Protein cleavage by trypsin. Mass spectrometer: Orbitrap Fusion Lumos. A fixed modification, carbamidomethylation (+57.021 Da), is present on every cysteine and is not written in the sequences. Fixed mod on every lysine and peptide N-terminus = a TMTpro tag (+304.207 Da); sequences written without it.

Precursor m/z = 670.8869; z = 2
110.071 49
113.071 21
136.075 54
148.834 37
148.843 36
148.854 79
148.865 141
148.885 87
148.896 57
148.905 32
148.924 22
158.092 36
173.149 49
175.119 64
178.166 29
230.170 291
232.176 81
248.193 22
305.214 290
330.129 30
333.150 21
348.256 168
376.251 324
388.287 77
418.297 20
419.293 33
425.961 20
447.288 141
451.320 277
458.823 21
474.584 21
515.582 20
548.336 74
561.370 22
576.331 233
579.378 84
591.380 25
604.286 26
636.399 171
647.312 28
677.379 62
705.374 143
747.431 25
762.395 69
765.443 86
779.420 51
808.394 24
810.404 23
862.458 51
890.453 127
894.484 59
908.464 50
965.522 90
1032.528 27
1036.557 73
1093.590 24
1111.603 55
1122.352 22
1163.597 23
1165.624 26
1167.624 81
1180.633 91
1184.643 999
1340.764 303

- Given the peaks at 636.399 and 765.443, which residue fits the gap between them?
  The residue matching the gap of 129.044 is glutamate (E), residue mass 129.043.

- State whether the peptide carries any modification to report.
  No modification to report.

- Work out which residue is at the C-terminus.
  Residue: lysine (K).

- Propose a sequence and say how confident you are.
  AAEEGQK
Est. probability: 99%

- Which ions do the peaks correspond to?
  * 305.214 = whole tag
* 330.129 = AEE internal
* 348.256 = a1
* 376.251 = b1
* 419.293 = a2
* 447.288 = b2
* 451.320 = y1
* 548.336 = a3
* 561.370 = y2-H2O
* 576.331 = b3
* 579.378 = y2
* 636.399 = y3
* 677.379 = a4
* 705.374 = b4
* 747.431 = y4-H2O
* 762.395 = b5
* 765.443 = y4
* 862.458 = a6
* 890.453 = b6
* 894.484 = y5
* 965.522 = y6
* 1340.764 = precursor

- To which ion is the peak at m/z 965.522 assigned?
  You are looking at y6 at m/z 965.522, which corresponds to the last 6 residues (AEEGQK), charge 1+.